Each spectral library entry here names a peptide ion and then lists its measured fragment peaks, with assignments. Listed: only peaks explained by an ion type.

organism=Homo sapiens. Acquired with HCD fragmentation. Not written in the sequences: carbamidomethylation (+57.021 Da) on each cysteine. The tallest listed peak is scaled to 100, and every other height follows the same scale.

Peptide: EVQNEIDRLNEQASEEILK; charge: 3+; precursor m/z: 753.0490
```
950.983	20% "y16++"
942.477	6% "y16-NH3++"
893.966	7% "y15++"
829.443	6% "y14++"
789.433	18% "y7"
772.897	7% "y13++"
718.400	8% "y6"
582.253	6% "b5-H2O"
373.280	5% "y3"
357.177	8% "b3"
346.125	7% "int SEE"
339.168	26% "b3-H2O"
260.197	36% "y2"
242.188	7% "y2-H2O"
229.118	21% "b2"
211.108	23% "b2-H2O"
201.124	100% "a2"
147.113	50% "y1"
130.087	26% "y1-NH3"
129.103	73% "y1-H2O"
102.055	25% "a1"
101.071	54% "immonium Q"
```
How sure: confident, 99%

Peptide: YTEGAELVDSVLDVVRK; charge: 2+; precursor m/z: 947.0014
```
1499.830	21% "y14"
1371.774	31% "y12"
1242.732	51% "y11"
1129.656	82% "y10"
1030.589	100% "y9"
937.987	7% "prec-H2O++"
915.562	55% "y8"
865.460	13% "y16++"
815.445	24% "y15++ M+1"
814.943	14% "y15++"
750.422	17% "y14++"
746.337	18% "b7-H2O"
729.458	28% "y6"
651.260	13% "b6"
633.251	18% "b6-H2O"
616.377	17% "y5"
522.216	7% "b5"
504.211	15% "b5-H2O"
501.351	34% "y4"
494.224	8% "a5"
402.280	7% "y3"
376.148	7% "b3-H2O"
303.213	17% "y2"
288.119	14% "int TEG"
265.118	28% "b2"
258.108	18% "int EGA"
247.107	33% "b2-H2O"
237.123	26% "a2"
229.117	6% "int LD"
201.123	19% "int LD-CO"
136.075	70% "immonium Y"
129.102	69% "y1-H2O"
102.055	13% "immonium E"
```
How sure: confident, 99%

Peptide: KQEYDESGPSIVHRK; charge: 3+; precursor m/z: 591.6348
```
980.562	14% "y9"
937.382	16% "b8"
893.526	13% "y8"
836.504	21% "y7"
814.392	19% "y14-NH3++"
813.885	10% "b14++"
793.330	7% "b6"
758.869	13% "y13++"
750.349	7% "y13-NH3++"
739.456	29% "y6"
694.843	10% "y12++ M+1"
694.342	9% "y12++"
664.289	15% "b5"
652.424	18% "y5"
612.818	8% "y11++"
585.956	12% "prec-NH3+++"
546.296	7% "y10-H2O++"
539.341	55% "y4"
490.786	11% "y9++"
447.268	24% "y8++"
440.272	38% "y3"
418.758	27% "y7++"
303.212	15% "y2"
279.095	7% "int YD"
270.174	7% "y4++"
258.106	7% "int QE"
257.159	7% "b2"
245.075	9% "int DE"
242.112	6% "int SGP"
240.134	15% "b2-NH3"
239.149	7% "b2-H2O"
185.091	8% "b3-NH3++"
147.112	7% "y1"
136.075	24% "immonium Y"
129.102	100% "y1-H2O"
110.072	16% "immonium H"
102.055	14% "immonium E"
101.071	10% "immonium Q"
```
How sure: confident, 99%

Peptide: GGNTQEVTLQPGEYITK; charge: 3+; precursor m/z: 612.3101
```
918.460	16% "y8-NH3"
807.426	100% "y7"
789.417	4% "y7-H2O"
787.357	8% "b8"
770.339	9% "b8-NH3"
769.348	12% "b8-H2O"
710.373	13% "y6"
686.309	4% "b7"
669.286	4% "b7-NH3"
668.300	4% "b7-H2O"
661.319	4% "int PGEYIT"
587.242	5% "b6"
570.212	3% "b6-NH3"
569.232	4% "b6-H2O"
560.272	12% "int PGEYI"
524.309	8% "y4"
459.240	7% "y8-H2O++"
458.196	3% "b5"
447.188	20% "int PGEY"
404.216	31% "y7++"
361.245	11% "y3"
350.135	5% "int GEY"
343.197	3% "int TLQ"
330.141	8% "b4"
284.124	12% "int PGE"
258.109	4% "int QE"
248.161	9% "y2"
242.150	10% "int LQ"
229.093	3% "b3"
215.139	10% "int TL"
201.123	8% "int VT"
187.144	14% "int TL-CO"
187.072	5% "int GE"
173.129	5% "int VT-CO"
155.081	3% "int PG"
147.113	15% "y1"
136.076	17% "immonium Y"
130.087	7% "y1-NH3"
129.102	9% "y1-H2O"
115.051	4% "b2"
102.055	9% "immonium E"
101.071	25% "immonium Q"
```
How sure: confident, 99%

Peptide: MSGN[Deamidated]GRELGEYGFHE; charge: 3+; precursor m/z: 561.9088
```
951.413	3% "y8"
838.331	8% "y7"
776.836	89% "y14++"
767.829	14% "y14-H2O++"
733.319	51% "y13++"
724.313	8% "y13-H2O++"
704.809	15% "y12++"
696.298	3% "y12-NH3++"
652.271	11% "y5"
647.296	42% "y11++"
638.289	6% "y11-H2O++"
489.209	10% "y4"
432.187	7% "y3"
342.155	4% "int GFH"
285.118	75% "y2"
267.108	10% "y2-H2O"
258.090	3% "b3-H2O"
219.080	17% "b2"
191.085	42% "a2"
145.060	4% "int SG"
136.076	15% "immonium Y"
120.081	23% "immonium F"
117.066	4% "int SG-CO"
110.071	99% "immonium H"
104.053	100% "immonium M"
102.055	4% "immonium E"
```
How sure: confident, 99%

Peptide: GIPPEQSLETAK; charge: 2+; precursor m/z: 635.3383
```
1099.561	16% "y10"
1002.509	33% "y9"
984.501	3% "y9-H2O"
905.457	10% "y8"
776.414	8% "y7"
759.391	3% "y7-NH3"
684.319	4% "int PEQSLE"
652.331	6% "int PPEQSL"
648.355	8% "y6"
561.323	2% "y5"
555.276	2% "int PEQSL"
550.284	100% "y10++"
541.280	6% "y10-H2O++"
539.245	4% "int PPEQS"
501.758	38% "y9++"
493.242	3% "y9-NH3++"
492.752	2% "y9-H2O++"
452.213	5% "int PPEQ"
448.240	3% "y4"
442.192	2% "int PEQS"
430.229	2% "y4-H2O"
355.160	5% "int PEQ"
324.155	2% "int PPE"
319.197	8% "y3"
227.102	6% "int PE"
218.150	7% "y2"
201.123	4% "y2-NH3"
200.139	2% "y2-H2O"
199.107	4% "int PE-CO"
195.112	2% "int PP"
171.113	3% "b2"
147.113	16% "y1"
143.118	14% "a2"
130.086	8% "y1-NH3"
129.102	11% "y1-H2O"
```
How sure: confident, 99%